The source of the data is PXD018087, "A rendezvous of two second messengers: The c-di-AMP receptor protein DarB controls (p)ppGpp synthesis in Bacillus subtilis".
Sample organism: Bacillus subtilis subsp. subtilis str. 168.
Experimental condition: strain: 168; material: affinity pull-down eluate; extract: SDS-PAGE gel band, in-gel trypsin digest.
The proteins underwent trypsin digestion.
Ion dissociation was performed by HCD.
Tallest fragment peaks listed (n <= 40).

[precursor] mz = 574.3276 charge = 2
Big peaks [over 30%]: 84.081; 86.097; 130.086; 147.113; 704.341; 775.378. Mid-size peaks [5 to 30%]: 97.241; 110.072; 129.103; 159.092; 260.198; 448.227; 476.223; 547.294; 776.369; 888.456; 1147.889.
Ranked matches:
#1 [-17.0265]-QLNHVEAIIK: very high
Calculated monoisotopic mass: 1146.6397 Da; Cleavages seen: 5 of 9; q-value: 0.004; Source protein: Signal recognition particle protein (ffh, P37105); Protein positions: 372-381; Measured neutral mass: 1146.641 Da
Assigned peaks: 147.113 (y1 +K) | 260.198 (y2 +I) | 476.223 (b4) | 704.341 (b6 +VE) | 775.378 (b7 +A) | 888.456 (b8 +I) | 129.103 (y1-H2O) | 130.086 (y1-NH3) | 84.081 (imm K-NH3) | 86.097 (imm L/I) | 110.072 (imm H)